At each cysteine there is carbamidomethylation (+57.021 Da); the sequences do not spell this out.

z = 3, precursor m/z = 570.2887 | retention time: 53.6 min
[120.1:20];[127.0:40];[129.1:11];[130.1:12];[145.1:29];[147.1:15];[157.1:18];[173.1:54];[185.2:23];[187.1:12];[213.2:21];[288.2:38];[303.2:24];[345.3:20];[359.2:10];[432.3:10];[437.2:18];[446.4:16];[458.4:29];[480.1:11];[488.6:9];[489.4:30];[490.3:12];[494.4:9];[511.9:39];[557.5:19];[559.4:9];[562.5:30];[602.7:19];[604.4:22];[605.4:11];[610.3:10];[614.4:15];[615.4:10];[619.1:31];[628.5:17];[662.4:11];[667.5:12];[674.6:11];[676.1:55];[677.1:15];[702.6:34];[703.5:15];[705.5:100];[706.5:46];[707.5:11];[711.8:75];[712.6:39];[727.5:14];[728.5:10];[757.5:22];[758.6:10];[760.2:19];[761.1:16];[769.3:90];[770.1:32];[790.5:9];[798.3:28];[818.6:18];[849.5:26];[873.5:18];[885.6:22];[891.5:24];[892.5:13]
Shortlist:
* GDDAFRQTITDSVGVK (99%)
PTMs: none
Elemental formula: C72H117N21O27
Theoretical neutral mass: 1707.8428 Da
Explained intensity: 50%
Backbone bonds with an ion: 12 of 15
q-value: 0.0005
Organism: Toxoplasma gondii
Measured neutral mass: 1707.844 Da
Residues the ladder does not order: G1-D2, S12-V13, G14-V15
Annotated peaks:
[120.1:20] Imm-F;[127.0:40] ?;[129.1:11] y1-H2O;[130.1:12] y1-NH3;[145.1:29] ?;[147.1:15] y1;[157.1:18] ?;[173.1:54] b2;[185.2:23] ?;[187.1:12] ?;[213.2:21] ?;[288.2:38] b3;[303.2:24] y3;[345.3:20] ?;[359.2:10] b4;[432.3:10] ?;[437.2:18] ?;[446.4:16] b8²⁺;[458.4:29] ?;[480.1:11] ?;[488.6:9] ?;[489.4:30] y5;[490.3:12] y5+i;[494.4:9] ?;[511.9:39] ?;[557.5:19] ?;[559.4:9] ?;[562.5:30] ?;[602.7:19] y11²⁺;[604.4:22] y6;[605.4:11] y6+i;[610.3:10] ?;[614.4:15] ?;[615.4:10] ?;[619.1:31] ?;[628.5:17] ?;[662.4:11] b6;[667.5:12] ?;[674.6:11] ?;[676.1:55] y12²⁺;[677.1:15] ?;[702.6:34] ?;[703.5:15] ?;[705.5:100] y7;[706.5:46] y7+i;[707.5:11] ?;[711.8:75] y13²⁺;[712.6:39] ?;[727.5:14] ?;[728.5:10] ?;[757.5:22] ?;[758.6:10] ?;[760.2:19] ?;[761.1:16] ?;[769.3:90] y14²⁺;[770.1:32] ?;[790.5:9] b7;[798.3:28] ?;[818.6:18] y8;[849.5:26] ?;[873.5:18] b8-H2O;[885.6:22] ?;[891.5:24] b8;[892.5:13] b8+i

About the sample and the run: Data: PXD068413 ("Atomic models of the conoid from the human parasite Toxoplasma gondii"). Sample: Toxoplasma gondii. enzyme=trypsin. Measurements were performed with Orbitrap Eclipse as the instrument. MS2 resolution: low (0.5 m/z tolerance).